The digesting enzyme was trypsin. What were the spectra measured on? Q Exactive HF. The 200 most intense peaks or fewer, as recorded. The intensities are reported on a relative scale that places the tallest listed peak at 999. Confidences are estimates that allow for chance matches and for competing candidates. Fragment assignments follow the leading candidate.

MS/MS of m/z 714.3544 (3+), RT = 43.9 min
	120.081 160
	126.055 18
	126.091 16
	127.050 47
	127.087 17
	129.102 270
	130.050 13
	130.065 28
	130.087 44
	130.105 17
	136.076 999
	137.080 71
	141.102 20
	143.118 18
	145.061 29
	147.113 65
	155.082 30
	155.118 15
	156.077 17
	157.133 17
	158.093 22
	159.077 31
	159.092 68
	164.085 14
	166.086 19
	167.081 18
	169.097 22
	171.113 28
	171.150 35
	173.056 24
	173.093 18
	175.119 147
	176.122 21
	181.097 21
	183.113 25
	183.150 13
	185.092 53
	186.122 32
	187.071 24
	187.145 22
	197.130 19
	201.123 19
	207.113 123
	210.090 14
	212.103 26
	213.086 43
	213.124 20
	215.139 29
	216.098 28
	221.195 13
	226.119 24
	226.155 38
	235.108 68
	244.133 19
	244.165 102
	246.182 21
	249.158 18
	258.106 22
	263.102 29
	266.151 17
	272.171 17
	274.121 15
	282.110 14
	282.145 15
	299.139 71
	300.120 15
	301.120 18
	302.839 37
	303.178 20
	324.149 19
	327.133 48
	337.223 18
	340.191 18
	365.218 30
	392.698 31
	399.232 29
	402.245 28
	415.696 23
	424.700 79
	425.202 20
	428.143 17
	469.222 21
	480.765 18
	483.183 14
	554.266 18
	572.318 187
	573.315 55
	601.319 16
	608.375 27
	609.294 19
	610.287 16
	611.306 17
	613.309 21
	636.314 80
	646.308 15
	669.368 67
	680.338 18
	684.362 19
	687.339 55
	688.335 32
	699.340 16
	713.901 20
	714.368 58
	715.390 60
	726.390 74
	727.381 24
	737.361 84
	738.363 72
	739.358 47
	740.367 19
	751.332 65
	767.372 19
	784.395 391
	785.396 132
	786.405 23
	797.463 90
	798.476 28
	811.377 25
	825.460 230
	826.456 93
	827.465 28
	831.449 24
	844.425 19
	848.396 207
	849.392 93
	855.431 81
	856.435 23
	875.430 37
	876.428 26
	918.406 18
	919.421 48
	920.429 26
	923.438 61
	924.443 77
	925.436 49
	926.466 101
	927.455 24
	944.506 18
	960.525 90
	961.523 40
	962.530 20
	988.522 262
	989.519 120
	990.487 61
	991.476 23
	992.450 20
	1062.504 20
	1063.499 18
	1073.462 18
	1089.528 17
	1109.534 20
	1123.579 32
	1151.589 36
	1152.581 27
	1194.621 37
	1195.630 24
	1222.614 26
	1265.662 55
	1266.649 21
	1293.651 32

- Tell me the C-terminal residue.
  Arginine [R].

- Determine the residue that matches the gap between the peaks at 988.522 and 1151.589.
  Between the peaks lies a gap of 163.067, matching tyrosine (Y), for which the residue mass is 163.063.

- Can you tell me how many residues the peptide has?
  The peptide is 19 residues long.

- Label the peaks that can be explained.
  175.119 = y1, 303.178 = y2, 402.245 = y3, 636.314 = y5, 751.332 = y6, 848.396 = y7, 424.700 = y7^2, 919.421 = y8, 171.113 = b2, 669.368 = b6, 726.390 = b7, 825.460 = b8, 988.522 = b9, 1151.589 = b10, 1222.614 = b11, 1293.651 = b12, 158.093 = y1-NH3, 572.318 = y5-CH4SO, 784.395 = y7-CH4SO, 392.698 = y7-CH4SO^2, 415.696 = y7-H2O^2, 855.431 = y8-CH4SO, 926.466 = y9-CH4SO, 1089.528 = y10-CH4SO, 687.339 = b13-NH3^2, 143.118 = a2, 797.463 = a8, 960.525 = a9, 1194.621 = a11, 1265.662 = a12, 282.110 = internal-PDS-H2O, 300.120 = internal-PDS, 136.076 = Y immonium, 137.080 = Y immonium isotope, 176.122 = y1 isotope, 425.202 = y7^2 isotope, 785.396 = y7-CH4SO isotope, 786.405 = y7-CH4SO 2nd isotope, 826.456 = b8 isotope, 827.465 = b8 2nd isotope, 849.392 = y7 isotope, 856.435 = y8-CH4SO isotope, 920.429 = y8 isotope, 961.523 = a9 isotope, 962.530 = a9 2nd isotope, 989.519 = b9 isotope, 1195.630 = a11 isotope

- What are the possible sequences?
  - LGLRNDGVYYAAPDSM[+15.9949]VQR, 0.99

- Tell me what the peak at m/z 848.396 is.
  The identity of the m/z 848.396 peak is y7: the last 7 residues (PDSMVQR), charge 1+.

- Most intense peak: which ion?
  The peak at m/z 136.076 comes from Y immonium, that is, the immonium ion of tyrosine.

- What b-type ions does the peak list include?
  b2, b6, b7, b8, b9, b10, b11 and b12.

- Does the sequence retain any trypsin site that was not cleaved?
  The sequence shows 1: after R4.